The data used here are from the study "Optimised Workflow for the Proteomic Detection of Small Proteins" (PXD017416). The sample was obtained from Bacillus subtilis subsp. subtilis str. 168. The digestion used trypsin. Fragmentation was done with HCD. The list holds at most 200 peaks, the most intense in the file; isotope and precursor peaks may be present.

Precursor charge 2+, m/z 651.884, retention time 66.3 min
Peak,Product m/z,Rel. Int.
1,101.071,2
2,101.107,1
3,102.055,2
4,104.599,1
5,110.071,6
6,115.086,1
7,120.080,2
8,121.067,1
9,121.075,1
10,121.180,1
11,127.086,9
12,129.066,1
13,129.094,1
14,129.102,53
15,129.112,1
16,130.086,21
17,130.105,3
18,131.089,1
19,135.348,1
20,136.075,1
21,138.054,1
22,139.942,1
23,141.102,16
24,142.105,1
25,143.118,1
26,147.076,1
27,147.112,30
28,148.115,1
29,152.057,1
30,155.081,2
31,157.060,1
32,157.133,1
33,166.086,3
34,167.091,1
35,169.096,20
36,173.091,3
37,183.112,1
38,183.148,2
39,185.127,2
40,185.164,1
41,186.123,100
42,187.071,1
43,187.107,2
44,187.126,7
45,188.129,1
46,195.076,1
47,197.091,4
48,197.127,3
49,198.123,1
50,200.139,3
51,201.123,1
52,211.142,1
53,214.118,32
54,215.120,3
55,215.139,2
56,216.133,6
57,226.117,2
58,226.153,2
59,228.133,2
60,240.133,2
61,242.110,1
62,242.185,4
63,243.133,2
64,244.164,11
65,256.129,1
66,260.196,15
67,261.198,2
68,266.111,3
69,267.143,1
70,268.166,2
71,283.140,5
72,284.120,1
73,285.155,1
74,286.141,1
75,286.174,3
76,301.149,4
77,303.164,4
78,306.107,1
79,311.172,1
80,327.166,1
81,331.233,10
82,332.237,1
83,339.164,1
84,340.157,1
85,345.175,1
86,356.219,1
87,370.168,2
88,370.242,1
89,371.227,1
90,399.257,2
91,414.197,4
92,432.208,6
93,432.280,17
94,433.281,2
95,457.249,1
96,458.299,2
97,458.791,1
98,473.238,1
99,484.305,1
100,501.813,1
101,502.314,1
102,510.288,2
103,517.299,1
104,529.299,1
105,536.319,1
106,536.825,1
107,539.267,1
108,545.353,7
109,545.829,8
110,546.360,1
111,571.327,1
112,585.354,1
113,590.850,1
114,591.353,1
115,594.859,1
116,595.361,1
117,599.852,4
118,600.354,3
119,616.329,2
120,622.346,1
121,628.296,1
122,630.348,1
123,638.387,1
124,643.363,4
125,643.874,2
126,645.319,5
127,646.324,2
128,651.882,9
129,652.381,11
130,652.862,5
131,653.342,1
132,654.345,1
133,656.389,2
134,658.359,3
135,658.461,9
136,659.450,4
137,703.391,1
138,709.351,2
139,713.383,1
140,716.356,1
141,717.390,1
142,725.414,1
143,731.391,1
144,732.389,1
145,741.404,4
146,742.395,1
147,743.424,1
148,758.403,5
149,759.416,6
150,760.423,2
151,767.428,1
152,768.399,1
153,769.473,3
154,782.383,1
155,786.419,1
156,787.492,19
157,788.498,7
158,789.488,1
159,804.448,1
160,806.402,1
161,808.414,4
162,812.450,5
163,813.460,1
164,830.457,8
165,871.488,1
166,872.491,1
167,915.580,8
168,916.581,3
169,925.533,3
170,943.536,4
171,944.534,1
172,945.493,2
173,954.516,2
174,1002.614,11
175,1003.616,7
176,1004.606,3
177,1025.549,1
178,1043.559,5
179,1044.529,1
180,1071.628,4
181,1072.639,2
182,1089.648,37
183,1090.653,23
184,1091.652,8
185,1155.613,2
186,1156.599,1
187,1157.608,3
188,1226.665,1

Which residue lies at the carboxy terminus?
Lysine, K.

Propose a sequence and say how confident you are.
NVSSKEILTALK
Confidence in the match: almost certain, 99%

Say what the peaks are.
immonium K	101.107
immonium E	102.055
y1-18	129.102
y1-17	130.086
y1-18 M+1	130.105
y1-17 M+1	131.089
y1	147.112
y1 M+1	148.115
int(TA-18)	155.081
int(AL-28)	157.133
int(VS-18)	169.096
int(TA)	173.091
int(AL)	185.127
a2	186.123
int(VS)	187.107
a2 M+1	187.126
a2 M+2	188.129
b2-17	197.091
int(LT-18)	197.127
int(SK-18)	198.123
b2	214.118
b2 M+1	215.120
int(LT)	215.139
int(SK)	216.133
y2-18	242.185
int(EI)	243.133
y2	260.196
y2 M+1	261.198
int(LTA-18)	268.166
b3-18	283.140
b3-17	284.120
int(SSK-18)	285.155
int(LTA)	286.174
b3	301.149
int(SSK)	303.164
int(SKE-18)	327.166
y3	331.233
y3 M+1	332.237
int(SKE)	345.175
int(EIL)	356.219
b4-18	370.168
int(KEI)	371.227
int(ILTA)	399.257
int(SSKE)	432.208
y4	432.280
y4 M+1	433.281
y8^2	458.299
y9^2	501.813
y9^2 M+1	502.314
y10-18^2	536.319
y10-18^2 M+1	536.825
y11^2	594.859
y11^2 M+1	595.361
b6-17	628.296
p-17^2	643.363
b6	645.319
b6 M+1	646.324
p^2	651.882
p^2 M+1	652.381
b7	758.403
y7-18	769.473
y7	787.492
y7 M+1	788.498
b8	871.488
b8 M+1	872.491
y8	915.580
y8 M+1	916.581
b9-18	954.516
y9	1002.614
y9 M+1	1003.616
b10-18	1025.549
b10	1043.559
y10-18	1071.628
y10-18 M+1	1072.639
y10	1089.648
y10 M+1	1090.653
y10 M+2	1091.652

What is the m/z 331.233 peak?
The peak at m/z 331.233 belongs to y3, i.e. the last 3 residues (ALK), charge 1+.